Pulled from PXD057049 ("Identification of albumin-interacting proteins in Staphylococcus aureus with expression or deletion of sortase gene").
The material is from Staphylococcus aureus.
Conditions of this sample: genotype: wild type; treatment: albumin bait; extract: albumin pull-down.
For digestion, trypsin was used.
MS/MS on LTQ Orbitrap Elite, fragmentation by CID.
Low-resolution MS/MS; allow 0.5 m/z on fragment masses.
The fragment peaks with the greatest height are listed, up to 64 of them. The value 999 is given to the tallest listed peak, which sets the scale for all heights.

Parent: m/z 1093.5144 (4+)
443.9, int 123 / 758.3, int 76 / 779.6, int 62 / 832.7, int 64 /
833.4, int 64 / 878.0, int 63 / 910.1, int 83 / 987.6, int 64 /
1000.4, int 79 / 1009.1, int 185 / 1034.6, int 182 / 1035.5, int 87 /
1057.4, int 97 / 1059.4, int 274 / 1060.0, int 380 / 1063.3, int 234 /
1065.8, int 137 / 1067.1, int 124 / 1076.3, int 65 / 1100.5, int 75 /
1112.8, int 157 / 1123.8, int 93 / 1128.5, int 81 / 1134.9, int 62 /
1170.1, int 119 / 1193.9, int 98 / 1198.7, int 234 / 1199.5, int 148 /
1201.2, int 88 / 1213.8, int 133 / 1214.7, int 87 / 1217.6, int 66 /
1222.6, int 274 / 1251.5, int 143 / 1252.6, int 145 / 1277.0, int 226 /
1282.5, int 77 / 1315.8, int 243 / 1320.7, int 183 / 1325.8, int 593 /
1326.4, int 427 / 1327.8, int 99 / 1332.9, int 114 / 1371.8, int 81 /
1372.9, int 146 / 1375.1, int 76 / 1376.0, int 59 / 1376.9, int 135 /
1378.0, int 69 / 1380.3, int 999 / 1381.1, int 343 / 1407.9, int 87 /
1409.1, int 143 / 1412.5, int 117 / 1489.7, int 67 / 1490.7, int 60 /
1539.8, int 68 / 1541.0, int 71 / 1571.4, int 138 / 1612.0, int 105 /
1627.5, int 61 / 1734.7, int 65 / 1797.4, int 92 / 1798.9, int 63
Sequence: HPYFYAPELLYYANKYNGVFQEC[+71.0371]C[+57.0215]QAEDKGAC[+57.0215]LLPK
Match confidence: unlikely
Competing matches: none close
Measured neutral mass: 4370.028 Da
Labelled peaks: 443.9 (y8^2), 758.3 (y7), 832.7 (y14^2), 1034.6 (y17^2), 1100.5 (b9-H2O), 1112.8 (y19^2), 1251.5 (y21^2), 1376.9 (b34^3 or b11-H2O), 1407.9 (y24^2), 1409.1 (b35^3), 1489.7 (y13), 1490.7 (y13+i), 1539.8 (b12-H2O), 1627.5 (y27^2)